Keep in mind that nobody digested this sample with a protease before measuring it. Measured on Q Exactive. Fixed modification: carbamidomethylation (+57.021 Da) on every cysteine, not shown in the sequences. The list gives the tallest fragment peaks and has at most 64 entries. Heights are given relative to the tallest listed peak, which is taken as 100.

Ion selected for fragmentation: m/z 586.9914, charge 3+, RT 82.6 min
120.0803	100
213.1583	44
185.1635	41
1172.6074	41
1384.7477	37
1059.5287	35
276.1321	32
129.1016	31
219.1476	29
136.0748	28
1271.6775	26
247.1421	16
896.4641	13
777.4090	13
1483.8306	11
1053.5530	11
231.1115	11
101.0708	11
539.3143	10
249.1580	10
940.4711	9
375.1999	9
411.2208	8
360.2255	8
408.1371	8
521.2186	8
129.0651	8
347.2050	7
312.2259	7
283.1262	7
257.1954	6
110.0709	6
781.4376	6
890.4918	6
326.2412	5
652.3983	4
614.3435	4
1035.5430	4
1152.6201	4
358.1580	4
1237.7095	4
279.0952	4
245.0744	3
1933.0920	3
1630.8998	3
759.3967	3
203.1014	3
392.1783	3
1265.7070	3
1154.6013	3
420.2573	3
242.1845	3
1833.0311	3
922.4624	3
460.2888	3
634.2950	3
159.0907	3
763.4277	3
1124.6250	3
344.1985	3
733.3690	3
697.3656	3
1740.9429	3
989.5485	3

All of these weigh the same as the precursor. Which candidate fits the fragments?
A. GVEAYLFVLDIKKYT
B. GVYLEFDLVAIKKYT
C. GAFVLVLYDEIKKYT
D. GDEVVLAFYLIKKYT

Choose C, GAFVLVLYDEIKKYT. Counting the matched b and y ions gives 4 for A, 4 for B, 14 for C and 4 for D.

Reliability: 99%
Peak labels: y2+ at 283.1262, y3+ at 411.2208, y4+ at 539.3143, y5+ at 652.3983, y6+ at 781.4376, y7+ at 896.4641, y8+ at 1059.5287, y9+ at 1172.6074, y10+ at 1271.6775, y12+ at 1483.8306, y13+ at 1630.8998, b2+ at 129.0651, b3+ at 276.1321, b4+ at 375.1999, y6-H2O+ at 763.4277, y9-H2O+ at 1154.6013, a2+ at 101.0708, a4+ at 347.2050, int VL-CO at 185.1635, int VL at 213.1583, int FV-CO at 219.1476, int IK at 242.1845, int DE at 245.0744, int FV at 247.1421, int KK at 257.1954, int YD at 279.0952, int VLV at 312.2259, int LVL at 326.2412, int DEI at 358.1580, int FVL at 360.2255, int LYD at 392.1783, int YDE at 408.1371, int KKY at 420.2573, int LYDE at 521.2186, F immonium at 120.0803, Y immonium at 136.0748